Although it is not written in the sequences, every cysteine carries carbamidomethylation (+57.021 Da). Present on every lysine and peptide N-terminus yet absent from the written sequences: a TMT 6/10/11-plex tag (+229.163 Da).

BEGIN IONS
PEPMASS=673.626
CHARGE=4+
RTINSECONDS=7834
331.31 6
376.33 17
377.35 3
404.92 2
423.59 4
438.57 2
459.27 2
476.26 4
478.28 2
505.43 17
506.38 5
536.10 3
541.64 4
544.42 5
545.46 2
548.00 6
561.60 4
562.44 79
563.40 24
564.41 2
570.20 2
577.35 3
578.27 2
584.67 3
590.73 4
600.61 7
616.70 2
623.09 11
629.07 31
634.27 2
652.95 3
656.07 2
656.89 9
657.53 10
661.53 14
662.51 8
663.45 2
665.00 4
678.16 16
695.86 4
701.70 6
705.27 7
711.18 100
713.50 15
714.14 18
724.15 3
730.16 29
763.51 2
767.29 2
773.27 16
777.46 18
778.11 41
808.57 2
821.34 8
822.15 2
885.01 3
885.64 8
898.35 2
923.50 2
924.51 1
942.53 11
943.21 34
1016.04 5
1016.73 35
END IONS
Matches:
1) KEEPQELLQSQDFVGEK - 0.99
PTMs: only the fixed ones
Chemical formula: C111[13C]12H198N25[15N]3O38
Monoisotopic mass: 2690.4735 Da
Share of listed intensity explained: 34%
Taxon: Homo sapiens
Precursor neutral mass: 2690.475 Da
Order taken from the database: K1-L7, S10-Q11
Explained peaks:
  562.44 y3
  563.40 y3 M+1
  777.46 b9 2+
  505.43 y2
  376.33 y1
  713.50 b8 2+
  661.53 y4
  942.53 b12 2+ or b4
  656.89 b7 2+
  662.51 y4 M+1
  331.31 y4 2+
  544.42 y3-H2O
  506.38 y2 M+1
  377.35 y1 M+1
  808.57 y5
  923.50 y6
  545.46 y3-H2O M+1
  924.51 y6 M+1

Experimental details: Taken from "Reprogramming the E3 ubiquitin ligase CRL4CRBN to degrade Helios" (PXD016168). The sample derives from Homo sapiens. Proteolytic enzyme: trypsin. Fragment spectra were generated by CID and measured on Orbitrap Fusion Lumos. Fragments were measured at unit resolution, so match them within 0.5 m/z.